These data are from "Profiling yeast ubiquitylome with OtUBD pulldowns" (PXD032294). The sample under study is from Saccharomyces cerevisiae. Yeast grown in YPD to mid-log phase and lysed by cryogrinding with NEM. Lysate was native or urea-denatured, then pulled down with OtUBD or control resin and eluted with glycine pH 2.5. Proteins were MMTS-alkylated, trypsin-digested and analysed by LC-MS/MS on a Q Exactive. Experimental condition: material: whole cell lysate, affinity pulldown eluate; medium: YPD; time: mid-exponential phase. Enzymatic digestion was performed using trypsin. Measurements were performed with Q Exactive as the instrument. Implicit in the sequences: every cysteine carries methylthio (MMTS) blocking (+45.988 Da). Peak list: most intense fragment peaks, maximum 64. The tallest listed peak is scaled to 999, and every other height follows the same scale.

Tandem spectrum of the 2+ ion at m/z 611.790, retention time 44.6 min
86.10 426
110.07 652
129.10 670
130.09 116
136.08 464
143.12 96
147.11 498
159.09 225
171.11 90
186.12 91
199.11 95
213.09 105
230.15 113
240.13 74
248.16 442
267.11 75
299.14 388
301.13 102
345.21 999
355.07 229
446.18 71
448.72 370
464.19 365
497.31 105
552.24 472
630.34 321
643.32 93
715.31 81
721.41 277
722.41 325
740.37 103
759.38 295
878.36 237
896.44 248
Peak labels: 147.11 is y1 +K, 248.16 is y2 +T, 345.21 is y3 +P, 630.34 is y6 +GID, 759.38 is y7 +E, 896.44 is y8 +H, 448.72 is y8(2+), 464.19 is b3 +YYH, 878.36 is b7, 129.10 is y1-H2O, 130.09 is y1-NH3, 230.15 is y2-H2O, 446.18 is b3-H2O, 299.14 is a2, 143.12 is internal GI-CO, 171.11 is internal GI, 199.11 is internal PT, 213.09 is internal DP, 267.11 is internal HE, 301.13 is internal YH, 86.10 is imm L/I, 110.07 is imm H, 136.08 is imm Y
Call: YYHEGIDPTK
Posterior probability: 99%
Next best: nothing close
Elemental formula: C56H79N13O18
Calculated mass: 1221.5666 Da
Explained intensity: 78%
Bond coverage: 6 of 9
Protein match: Mitochondrial inner membrane i-AAA protease supercomplex subunit MGR1 (MGR1, P25573)
Organism: Saccharomyces cerevisiae
Measured neutral mass: 1221.565 Da
Residues the ladder does not order: G5-D7